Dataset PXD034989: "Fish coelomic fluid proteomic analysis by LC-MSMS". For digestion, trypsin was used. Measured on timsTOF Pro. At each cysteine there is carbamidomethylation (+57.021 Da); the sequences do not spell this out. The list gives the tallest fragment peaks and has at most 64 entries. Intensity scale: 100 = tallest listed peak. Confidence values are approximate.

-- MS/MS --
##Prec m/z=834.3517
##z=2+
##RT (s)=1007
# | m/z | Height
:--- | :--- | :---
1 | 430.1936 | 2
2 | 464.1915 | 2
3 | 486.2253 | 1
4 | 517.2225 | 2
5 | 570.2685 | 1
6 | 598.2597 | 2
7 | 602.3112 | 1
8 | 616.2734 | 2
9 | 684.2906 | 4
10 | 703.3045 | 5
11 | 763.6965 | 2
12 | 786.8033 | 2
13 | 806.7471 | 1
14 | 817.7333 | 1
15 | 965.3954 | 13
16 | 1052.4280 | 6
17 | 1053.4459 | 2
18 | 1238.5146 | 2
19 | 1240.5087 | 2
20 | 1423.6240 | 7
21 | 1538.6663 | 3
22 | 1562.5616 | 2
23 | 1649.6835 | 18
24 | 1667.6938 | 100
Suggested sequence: EDGKWSPSTTDCER (good, 90%)
Molecular formula: C67H102N20O28S; Calculated monoisotopic mass: 1666.6893 Da; Bond coverage: 6 of 13; Measured neutral mass: 1666.689 Da; Residues the ladder does not order: G3-K4, P7-D11, C12-R14
Fragment annotation: 430.1936: b4 | 464.1915: y3 | 598.2597: b5-H2O | 616.2734: b5 | 703.3045: b6 | 965.3954: y8 | 1052.4280: y9 | 1238.5146: y10 | 1423.6240: y12 | 1538.6663: y13 | 1667.6938: p